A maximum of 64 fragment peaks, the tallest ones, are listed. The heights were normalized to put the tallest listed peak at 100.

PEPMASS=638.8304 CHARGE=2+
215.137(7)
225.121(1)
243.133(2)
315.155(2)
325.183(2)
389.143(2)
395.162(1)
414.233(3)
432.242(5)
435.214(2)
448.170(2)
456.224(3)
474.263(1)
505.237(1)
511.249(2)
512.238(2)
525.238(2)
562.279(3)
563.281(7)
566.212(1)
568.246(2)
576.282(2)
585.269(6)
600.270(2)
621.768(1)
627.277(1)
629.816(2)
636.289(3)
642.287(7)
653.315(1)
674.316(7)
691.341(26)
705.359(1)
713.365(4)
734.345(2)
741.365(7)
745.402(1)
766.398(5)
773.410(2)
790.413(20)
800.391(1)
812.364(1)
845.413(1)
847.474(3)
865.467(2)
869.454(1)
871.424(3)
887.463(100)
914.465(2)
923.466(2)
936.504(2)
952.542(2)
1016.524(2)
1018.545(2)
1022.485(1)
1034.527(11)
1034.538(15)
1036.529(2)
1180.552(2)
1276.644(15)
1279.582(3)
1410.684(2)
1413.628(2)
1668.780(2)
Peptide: ELFPVQMEGVK, high, 99%
Modifications: none | Formula: C58H93N13O17S | Theoretical neutral mass: 1275.6533 Da | Precursor error: -5.5 ppm | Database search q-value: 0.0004 | From protein: Mitochondrial import receptor subunit TOM40 homolog (Tomm40, Q9QYA2) | Residues: 92-102 | Taxon: Mus musculus | Order not shown by the fragments: E1-L2, E8-K11
Interpreted peaks:
m/z 432.242: y4
m/z 563.281: y5
m/z 691.341: y6
m/z 790.413: y7
m/z 887.463: y8
m/z 1034.538: y9
m/z 243.133: b2
m/z 845.413: b7
m/z 414.233: y4-H2O
m/z 674.316: y6-NH3
m/z 869.454: y8-H2O
m/z 1016.524: y9-H2O
m/z 225.121: b2-H2O
m/z 215.137: a2
m/z 629.816: parent-H2O^2+
m/z 325.183: PVQ internal
m/z 456.224: PVQM internal
m/z 585.269: PVQME internal
m/z 642.287: PVQMEG internal

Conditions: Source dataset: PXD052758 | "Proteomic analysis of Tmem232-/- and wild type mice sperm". The sample was obtained from Mus musculus. Sample details: material: sperm from caudal epididymis; time: 8 weeks old; multiplexed genotypes: Tmem232 knockout and wild type. The proteins had been digested by trypsin. Spectra were acquired on timsTOF Pro. Fragment m/z values are singly charged equivalents where a charge could be assigned, and as recorded otherwise.